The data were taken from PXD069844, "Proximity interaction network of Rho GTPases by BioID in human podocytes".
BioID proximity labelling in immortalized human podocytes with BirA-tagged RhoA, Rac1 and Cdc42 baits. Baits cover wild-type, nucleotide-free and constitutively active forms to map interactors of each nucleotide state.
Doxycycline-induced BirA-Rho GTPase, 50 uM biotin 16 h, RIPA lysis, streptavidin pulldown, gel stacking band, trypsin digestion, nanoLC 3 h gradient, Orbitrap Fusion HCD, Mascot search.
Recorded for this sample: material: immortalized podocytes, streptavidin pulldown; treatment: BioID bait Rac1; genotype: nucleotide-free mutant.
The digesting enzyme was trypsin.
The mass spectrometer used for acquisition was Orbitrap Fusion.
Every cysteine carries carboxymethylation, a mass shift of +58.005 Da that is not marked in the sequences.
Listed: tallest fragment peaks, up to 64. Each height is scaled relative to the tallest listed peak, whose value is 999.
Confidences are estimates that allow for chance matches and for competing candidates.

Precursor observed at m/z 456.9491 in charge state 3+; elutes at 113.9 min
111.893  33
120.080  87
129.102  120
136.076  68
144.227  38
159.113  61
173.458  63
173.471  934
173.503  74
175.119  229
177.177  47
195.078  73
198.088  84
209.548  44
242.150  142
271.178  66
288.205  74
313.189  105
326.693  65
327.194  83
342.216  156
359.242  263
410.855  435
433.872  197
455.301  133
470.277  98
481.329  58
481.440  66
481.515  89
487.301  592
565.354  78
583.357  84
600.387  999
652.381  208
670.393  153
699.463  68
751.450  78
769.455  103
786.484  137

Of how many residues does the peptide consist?
Peptide length = 12 residues.

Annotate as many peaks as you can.
y1 (175.119), y2 (288.205), y3 (359.242), y4 (487.301), y5 (600.387), y6 (699.463), y7 (786.484), b3 (342.216), b4 (455.301), b5 (583.357), b6 (670.393), b7 (769.455), y2-NH3 (271.178), y4-NH3 (470.277), b5-H2O (565.354), b6-H2O (652.381), b6-H2O²⁺ (326.693), b7-H2O (751.450), internal IQ (242.150), internal LQA (313.189)

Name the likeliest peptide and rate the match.
- KNVIQSVLQAIR (confidence 0.99)

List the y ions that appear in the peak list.
y1, y2, y3, y4, y5, y6 and y7.

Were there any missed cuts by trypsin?
1 missed: after K1.

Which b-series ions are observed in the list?
b3, b4, b5, b6 and b7.